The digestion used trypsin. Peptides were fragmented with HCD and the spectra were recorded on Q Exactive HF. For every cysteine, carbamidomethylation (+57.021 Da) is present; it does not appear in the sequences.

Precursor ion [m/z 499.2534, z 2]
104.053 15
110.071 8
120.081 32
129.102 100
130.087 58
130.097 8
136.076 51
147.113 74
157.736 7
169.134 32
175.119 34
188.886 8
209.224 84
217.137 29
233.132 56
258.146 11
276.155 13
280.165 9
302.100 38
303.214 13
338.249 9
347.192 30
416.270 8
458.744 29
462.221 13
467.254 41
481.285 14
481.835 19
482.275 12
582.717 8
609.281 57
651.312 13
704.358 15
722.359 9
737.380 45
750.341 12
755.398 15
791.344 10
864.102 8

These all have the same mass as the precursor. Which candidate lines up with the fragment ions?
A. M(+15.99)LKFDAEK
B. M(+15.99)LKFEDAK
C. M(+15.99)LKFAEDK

The answer is A, M(+15.99)LKFDAEK. Matches (b and y ions) = 8 for A, 4 for B and 4 for C.

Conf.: 0.99
Fragment matches: {"y1-H2O": 129.102, "y1": 147.113, "y1-NH3": 130.087, "y5": 609.281, "a2": 233.132, "y6": 737.380, "precursor-CH4SO++": 467.254, "immonium F": 120.081, "y3": 347.192, "immonium M": 104.053, "b5": 651.312, "y2": 276.155, "y4": 462.221, "y2-H2O": 258.146, "b6": 722.359}